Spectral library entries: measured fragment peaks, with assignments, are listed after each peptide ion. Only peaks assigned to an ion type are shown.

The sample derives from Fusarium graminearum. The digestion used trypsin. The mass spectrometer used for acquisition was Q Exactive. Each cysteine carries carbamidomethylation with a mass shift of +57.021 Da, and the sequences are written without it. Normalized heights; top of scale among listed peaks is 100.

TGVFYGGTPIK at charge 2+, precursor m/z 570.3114
84.082	13	immonium K-NH3
86.097	38	immonium L/I
120.081	56	immonium F
129.103	28	y1-H2O
130.087	15	y1-NH3
131.082	18	a2
136.076	26	immonium Y
147.113	30	y1
159.077	83	b2
183.150	22	int. PI-CO
211.145	17	int. PI
219.151	19	int. VF-CO
230.150	4	a3
240.135	5	b3-H2O
247.147	6	int. VF
258.146	64	b3
260.197	7	y2
283.145	22	int. FY-CO
304.168	6	int. GVF
311.139	10	int. FY
357.251	90	y3
458.301	6	y4
515.324	8	y5
554.328	9	y6-H2O
561.306	5	prec-H2O^2
572.344	71	y6
717.391	6	y7-H2O
735.405	82	y7
864.465	12	y8-H2O
882.473	100	y8
981.543	10	y9
1038.556	7	y10
Posterior probability: 90%

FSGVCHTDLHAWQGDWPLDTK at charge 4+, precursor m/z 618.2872
183.150	27	int. PL-CO
207.113	34	a2
211.145	18	int. PL
230.151	10	y2-H2O
235.108	12	b2
248.161	62	y2
274.119	9	b3-H2O
287.167	12	y5^2
301.115	9	int. QGD
326.172	43	int. PLD
363.189	24	y3
427.221	11	int. PLDT
476.274	18	y4
573.326	100	y5
577.758	10	b10^2
613.275	15	b11^2
759.406	28	y6
856.367	17	b15^2
856.873	25	b15^2 M+1
904.360	8	b8
931.455	21	y8
1017.445	9	b9
1042.486	12	y9-NH3
1225.546	8	b11
1245.590	9	y10
1246.600	9	y10 M+1
Posterior probability: 99%